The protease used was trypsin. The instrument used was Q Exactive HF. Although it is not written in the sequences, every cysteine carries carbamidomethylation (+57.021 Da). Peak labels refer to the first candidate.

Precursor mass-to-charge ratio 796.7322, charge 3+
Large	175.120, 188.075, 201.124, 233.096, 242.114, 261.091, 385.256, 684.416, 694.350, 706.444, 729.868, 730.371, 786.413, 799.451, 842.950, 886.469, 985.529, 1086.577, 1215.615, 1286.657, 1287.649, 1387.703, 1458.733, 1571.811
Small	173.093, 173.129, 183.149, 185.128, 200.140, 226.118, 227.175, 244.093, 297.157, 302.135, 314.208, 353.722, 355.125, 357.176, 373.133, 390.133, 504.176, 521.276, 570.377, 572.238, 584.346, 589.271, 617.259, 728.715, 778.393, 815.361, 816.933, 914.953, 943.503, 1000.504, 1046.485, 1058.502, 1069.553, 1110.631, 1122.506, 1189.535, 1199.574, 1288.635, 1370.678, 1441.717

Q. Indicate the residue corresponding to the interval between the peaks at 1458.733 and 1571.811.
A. They sit 113.078 apart, and that matches leucine or isoleucine (L/I) (residue mass 113.084).

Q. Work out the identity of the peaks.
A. 173.093 -> internal-AT; 173.129 -> internal-LS-CO; 175.120 -> y1; 185.128 -> internal-LA; 201.124 -> internal-LS; 227.175 -> internal-LL; 233.096 -> a2; 244.093 -> internal-EN; 261.091 -> b2; 302.135 -> internal-TAE; 314.208 -> internal-LSL; 355.125 -> internal-EEN-H2O; 357.176 -> internal-ENL; 373.133 -> internal-EEN; 385.256 -> y3; 390.133 -> b3; 504.176 -> b4; 570.377 -> y5; 617.259 -> b5; 684.416 -> y6; 694.350 -> y12 2+; 729.868 -> y13 2+; 730.371 -> y13 2+ isotope; 786.413 -> y14 2+; 799.451 -> y7; 842.950 -> y15 2+; 886.469 -> y16 2+; 985.529 -> y8; 1069.553 -> y9-NH3; 1086.577 -> y9; 1215.615 -> y10; 1286.657 -> y11; 1287.649 -> y11 isotope; 1370.678 -> y12-NH3; 1387.703 -> y12; 1441.717 -> y13-NH3; 1458.733 -> y13; 1571.811 -> y14

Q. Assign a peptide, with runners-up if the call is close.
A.
* MEENLSLLATAETWDNGKPIR, 99%

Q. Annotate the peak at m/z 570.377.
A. That's y5 at m/z 570.377, in other words the last 5 residues (GKPIR), charge 1+.